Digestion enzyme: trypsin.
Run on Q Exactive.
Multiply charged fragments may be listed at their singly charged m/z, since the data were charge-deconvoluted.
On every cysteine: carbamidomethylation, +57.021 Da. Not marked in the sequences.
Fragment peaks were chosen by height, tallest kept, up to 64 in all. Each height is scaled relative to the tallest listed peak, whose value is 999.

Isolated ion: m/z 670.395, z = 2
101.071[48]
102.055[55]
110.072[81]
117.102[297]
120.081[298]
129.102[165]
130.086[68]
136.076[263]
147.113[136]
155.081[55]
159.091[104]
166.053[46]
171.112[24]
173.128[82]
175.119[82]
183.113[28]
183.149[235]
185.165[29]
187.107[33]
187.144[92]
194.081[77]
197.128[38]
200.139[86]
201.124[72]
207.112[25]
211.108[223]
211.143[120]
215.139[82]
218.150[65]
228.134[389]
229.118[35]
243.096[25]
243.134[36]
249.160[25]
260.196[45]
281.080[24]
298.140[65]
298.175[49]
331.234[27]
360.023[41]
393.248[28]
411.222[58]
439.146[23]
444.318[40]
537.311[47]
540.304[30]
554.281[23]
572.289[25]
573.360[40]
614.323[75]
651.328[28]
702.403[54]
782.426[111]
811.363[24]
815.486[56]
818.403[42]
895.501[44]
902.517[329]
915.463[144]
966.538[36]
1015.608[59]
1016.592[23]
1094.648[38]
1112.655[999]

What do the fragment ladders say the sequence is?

Precursor m/z 670.395, charge 2+, neutral mass 1338.775 Da.

Beginning at water plus a proton (19.018), read the y ions from the C-terminus:
y1 147.113: +128.095 = K
y2 218.150: +71.037 = A
y3 331.234: +113.084 = L/I
y4 444.318: +113.084 = L/I
y5 573.360: +129.042 = E
y6 702.403: +129.043 = E
y7 815.486: +113.083 = L/I
y8 902.517: +87.031 = S
y9 1015.608: +113.091 = L/I
y10 1112.655: +97.047 = P
Intact peptide (MH+) less the final y ion: 227.13 = a gap that could be A + R, or L/I + N, or Q + V

Result: [227.13 Da]PLSLEELLAK, incomplete where a mass is shown. Each L may be isoleucine.

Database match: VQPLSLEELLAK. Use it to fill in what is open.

227.13: VQ, 227.127 by calculation
Whole peptide: calculated 1338.776 Da, measured 1338.775.

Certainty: very strong, 99%
Assigned peaks: 101.071 = Imm-Q | 102.055 = Imm-E | 129.102 = y1-H2O | 130.086 = y1-NH3 | 147.113 = y1 | 183.149 = internal-PL-CO | 200.139 = a2 | 201.124 = y2-NH3 | 211.108 = b2-NH3 | 211.143 = internal-PL | 215.139 = internal-LE-CO | 218.150 = y2 | 228.134 = b2 | 243.134 = internal-LE | 298.175 = internal-PLS | 331.234 = y3 | 444.318 = y4 | 540.304 = internal-PLSLE | 573.360 = y5 | 702.403 = y6 | 815.486 = y7 | 902.517 = y8 | 1015.608 = y9 | 1094.648 = y10-H2O | 1112.655 = y10